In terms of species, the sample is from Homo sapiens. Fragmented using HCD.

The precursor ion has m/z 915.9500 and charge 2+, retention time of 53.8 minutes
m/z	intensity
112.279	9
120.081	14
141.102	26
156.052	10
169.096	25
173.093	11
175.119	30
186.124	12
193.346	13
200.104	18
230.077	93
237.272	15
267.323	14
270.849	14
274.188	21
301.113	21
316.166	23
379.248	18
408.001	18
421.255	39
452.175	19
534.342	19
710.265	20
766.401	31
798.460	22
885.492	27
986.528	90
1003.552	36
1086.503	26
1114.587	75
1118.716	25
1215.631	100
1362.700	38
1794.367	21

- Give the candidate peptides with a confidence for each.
  - DNAPAFTQTSYTLFVR, almost certain

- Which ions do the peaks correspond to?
  - 120.081: imm F
- 141.102: internal AP-CO
- 169.096: internal AP
- 175.119: y1
- 230.077: b2
- 274.188: y2
- 301.113: b3
- 316.166: internal PAF
- 421.255: y3
- 452.175: b5-NH3
- 534.342: y4
- 798.460: y6
- 885.492: y7
- 986.528: y8
- 1114.587: y9
- 1215.631: y10
- 1362.700: y11

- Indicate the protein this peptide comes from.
  Protocadherin beta-15 (PCDHB15, Q9Y5E8), residues 446 to 461; it is shared, with other genes numbering 9.

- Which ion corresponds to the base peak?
  The signal at m/z 1215.631 corresponds to y10, namely the last 10 residues (TQTSYTLFVR), charge 1+.

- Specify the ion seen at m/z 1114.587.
  m/z 1114.587 = y9; the last 9 residues (QTSYTLFVR), charge 1+.

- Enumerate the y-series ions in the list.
  y1, y2, y3, y4, y6, y7, y8, y9, y10 and y11.